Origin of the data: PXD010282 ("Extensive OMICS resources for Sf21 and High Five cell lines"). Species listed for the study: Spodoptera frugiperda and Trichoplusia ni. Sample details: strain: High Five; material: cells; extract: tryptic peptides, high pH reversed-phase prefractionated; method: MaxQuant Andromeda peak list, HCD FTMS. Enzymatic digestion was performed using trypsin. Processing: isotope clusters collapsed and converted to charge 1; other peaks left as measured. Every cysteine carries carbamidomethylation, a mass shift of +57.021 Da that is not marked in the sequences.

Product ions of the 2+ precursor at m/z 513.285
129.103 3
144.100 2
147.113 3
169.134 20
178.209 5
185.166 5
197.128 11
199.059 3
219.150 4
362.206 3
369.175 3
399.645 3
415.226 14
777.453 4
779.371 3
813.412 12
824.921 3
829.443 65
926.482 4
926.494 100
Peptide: VPPDGVVNTK
ID confidence: 0.90
Formula: C45H76N12O15 | Theoretical neutral mass: 1024.5553 Da | Matched intensity: 82% | Bonds covered: 4 of 9
Ions assigned: 129.103 = y1-H2O+, 147.113 = y1+, 169.134 = a2+, 197.128 = b2+, 362.206 = y3+, 369.175 = PDGV internal, 415.226 = y8++, 829.443 = y8+, 926.494 = y9+